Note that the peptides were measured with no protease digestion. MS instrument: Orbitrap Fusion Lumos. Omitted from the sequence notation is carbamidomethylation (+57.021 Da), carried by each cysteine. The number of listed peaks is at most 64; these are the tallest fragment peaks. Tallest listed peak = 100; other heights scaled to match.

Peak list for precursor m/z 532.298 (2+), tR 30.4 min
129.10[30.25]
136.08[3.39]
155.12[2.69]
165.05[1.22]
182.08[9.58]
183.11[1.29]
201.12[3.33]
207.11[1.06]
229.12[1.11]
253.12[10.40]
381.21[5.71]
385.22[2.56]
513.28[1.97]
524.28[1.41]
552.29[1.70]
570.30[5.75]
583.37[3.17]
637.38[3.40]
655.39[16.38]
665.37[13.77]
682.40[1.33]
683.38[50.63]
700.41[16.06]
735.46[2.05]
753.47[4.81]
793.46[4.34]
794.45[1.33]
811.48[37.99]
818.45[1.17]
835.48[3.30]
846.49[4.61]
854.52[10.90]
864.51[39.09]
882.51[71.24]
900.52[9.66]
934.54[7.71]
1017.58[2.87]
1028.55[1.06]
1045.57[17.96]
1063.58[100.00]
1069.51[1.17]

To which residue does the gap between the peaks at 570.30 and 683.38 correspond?
A gap of 113.08 fits leucine or isoleucine (L/I), residue mass 113.08.

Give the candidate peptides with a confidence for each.
EVRQGLKAY
Probability: 99%

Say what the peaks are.
m/z 1063.58: precursor
m/z 882.51: b(8)
m/z 683.38: b(6)
m/z 864.51: b(8)-H2O
m/z 811.48: b(7)
m/z 655.39: a(6)
m/z 665.37: b(6)-H2O
m/z 854.52: a(8)
m/z 253.12: y(2)
m/z 182.08: y(1)
m/z 934.54: y(8)
m/z 570.30: b(5)
m/z 381.21: y(3)
m/z 793.46: b(7)-H2O
m/z 136.08: Imm-Y
m/z 201.12: a(2)
m/z 835.48: y(7)
m/z 385.22: b(3)
m/z 513.28: b(4)
m/z 552.29: b(5)-H2O
m/z 794.45: b(7)-NH3
m/z 818.45: y(7)-NH3
m/z 229.12: b(2)

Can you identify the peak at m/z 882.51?
The m/z 882.51 peak is b(8), meaning the first 8 residues (EVRQGLKA), charge 1+.

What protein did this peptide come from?
Glutaredoxin-3 (GLRX3, O76003, Homo sapiens), residues 186 to 194.

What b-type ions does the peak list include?
b2, b3, b4, b5, b6, b7 and b8.

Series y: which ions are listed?
y1, y2, y3, y7 and y8.